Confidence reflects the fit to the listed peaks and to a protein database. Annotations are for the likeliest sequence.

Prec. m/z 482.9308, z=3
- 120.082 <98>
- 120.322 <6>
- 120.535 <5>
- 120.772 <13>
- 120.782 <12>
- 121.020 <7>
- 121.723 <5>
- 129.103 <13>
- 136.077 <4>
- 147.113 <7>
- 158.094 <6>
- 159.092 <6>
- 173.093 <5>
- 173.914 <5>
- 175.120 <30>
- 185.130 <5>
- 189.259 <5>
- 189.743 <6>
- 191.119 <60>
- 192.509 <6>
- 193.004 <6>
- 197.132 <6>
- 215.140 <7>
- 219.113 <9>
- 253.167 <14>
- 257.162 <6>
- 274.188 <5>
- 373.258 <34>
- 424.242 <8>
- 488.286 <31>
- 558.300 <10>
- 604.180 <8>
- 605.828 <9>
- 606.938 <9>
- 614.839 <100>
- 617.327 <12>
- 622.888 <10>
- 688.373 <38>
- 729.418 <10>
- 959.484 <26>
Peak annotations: y1 = 175.12, y2 = 274.19, y3 = 373.26, y4 = 488.29, y5 = 617.33, y10++ = 558.30, y11++ = 614.84, y12++ = 688.37, b2 = 219.11, b7 = 729.42, y1-NH3 = 158.09, y2-NH3 = 257.16, y11-H2O++ = 605.83, a2 = 191.12, Imm-F = 120.08
What it could be: {"AFIRPSGTEDVVR": "99%"}
PTMs: none; Monoisotopic mass: 1445.7627 Da; Precursor mass error: +5.4 ppm; Backbone bonds with an ion: 9 of 12; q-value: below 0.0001; Precursor neutral mass: 1445.771 Da

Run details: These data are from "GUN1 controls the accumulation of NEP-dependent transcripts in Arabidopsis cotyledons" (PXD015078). Taxonomy: Arabidopsis thaliana. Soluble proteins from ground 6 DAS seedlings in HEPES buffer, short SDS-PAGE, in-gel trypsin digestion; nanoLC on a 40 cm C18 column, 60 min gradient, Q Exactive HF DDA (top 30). Recorded for this sample: strain: Col-0; genotype: wild type; material: seedlings (cotyledons); treatment: lincomycin; time: 6 days after sowing; extract: soluble protein fraction. Digestion of the proteins employed trypsin.